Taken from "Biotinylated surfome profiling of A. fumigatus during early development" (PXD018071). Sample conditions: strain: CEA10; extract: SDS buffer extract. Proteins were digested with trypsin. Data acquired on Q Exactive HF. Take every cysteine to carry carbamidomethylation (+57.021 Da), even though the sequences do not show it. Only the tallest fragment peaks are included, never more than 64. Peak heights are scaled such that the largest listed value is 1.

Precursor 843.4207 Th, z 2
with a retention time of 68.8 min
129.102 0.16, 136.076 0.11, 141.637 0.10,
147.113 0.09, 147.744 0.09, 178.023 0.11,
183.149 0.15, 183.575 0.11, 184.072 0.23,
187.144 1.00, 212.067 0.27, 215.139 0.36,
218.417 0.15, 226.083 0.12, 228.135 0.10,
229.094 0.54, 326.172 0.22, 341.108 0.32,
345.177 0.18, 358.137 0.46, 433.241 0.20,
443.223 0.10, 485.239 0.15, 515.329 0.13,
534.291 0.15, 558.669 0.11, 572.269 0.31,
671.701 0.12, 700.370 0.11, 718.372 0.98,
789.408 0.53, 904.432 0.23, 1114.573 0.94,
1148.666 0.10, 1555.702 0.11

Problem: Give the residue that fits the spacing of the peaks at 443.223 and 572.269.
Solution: The residue matching the gap of 129.046 is glutamate (E), residue mass 129.043.

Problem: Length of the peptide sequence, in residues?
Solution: Number of residues: 16.

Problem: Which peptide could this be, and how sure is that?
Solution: TLNNEPLDAPSTAQSK
Assignment confidence: 99%

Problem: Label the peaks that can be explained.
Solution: 129.102 y1-H2O | 147.113 y1 | 187.144 a2 | 215.139 b2 | 228.135 int(LN) | 229.094 int(NN) | 326.172 int(PLD) | 345.177 y3-NH3 | 358.137 int(NNE) | 433.241 y4 | 443.223 b4 | 485.239 int(PSTAQ) | 534.291 y5 | 572.269 b5 | 700.370 y7-H2O | 718.372 y7 | 789.408 y8 | 904.432 y9 | 1114.573 y11

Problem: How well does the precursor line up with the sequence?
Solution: m/z calculated: 843.4207. Resulting error: 0.0 ppm.

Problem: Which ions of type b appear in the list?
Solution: b2, b4 and b5.